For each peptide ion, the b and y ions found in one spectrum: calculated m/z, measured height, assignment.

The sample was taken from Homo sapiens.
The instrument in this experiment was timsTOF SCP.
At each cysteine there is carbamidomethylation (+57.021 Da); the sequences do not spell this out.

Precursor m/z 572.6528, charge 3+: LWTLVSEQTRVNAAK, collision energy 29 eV
```
300.17;23.7 (b2+)
401.22;21.7 (b3+)
403.23;7.9 (y4+)
508.78;16.8 (y9++)
514.30;14.8 (b4+)
552.29;24.7 (y10++)
601.83;40.5 (y11++)
658.37;26.9 (y12++)
658.40;6.9 (y6+)
708.89;100.0 (y13++)
714.39;4.9 (b12++)
759.45;17.0 (y7+)
801.93;16.3 (y14++)
887.51;25.4 (y8+)
957.50;14.6 (b8+)
1016.55;9.6 (y9+)
1103.58;14.6 (y10+)
```

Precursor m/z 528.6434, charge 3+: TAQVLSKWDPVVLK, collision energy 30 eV
```
260.20;42.4 (y2+)
278.20;79.8 (y5++)
301.15;61.1 (b3+)
359.27;49.3 (y3+)
400.22;74.4 (b4+)
458.33;48.8 (y4+)
536.31;70.9 (y9++)
555.39;74.9 (y5+)
563.80;39.9 (b10++)
592.86;56.2 (y10++)
613.33;34.5 (b11++)
642.39;100.0 (y11++)
670.41;38.4 (y6+)
706.42;17.2 (y12++)
741.94;53.2 (y13++)
856.49;47.3 (y7+)
984.59;58.1 (y8+)
1071.62;26.6 (y9+)
1184.70;14.8 (y10+)
1225.66;24.6 (b11+)
```

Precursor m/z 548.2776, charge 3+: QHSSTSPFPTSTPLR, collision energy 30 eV
```
353.16;27.1 (b3+)
386.22;53.1 (y7++)
541.24;49.7 (b5+)
573.34;45.6 (y5+)
628.27;21.9 (b6+)
674.38;31.2 (y6+)
771.44;100.0 (y7+)
872.39;17.1 (b8+)
918.50;15.1 (y8+)
```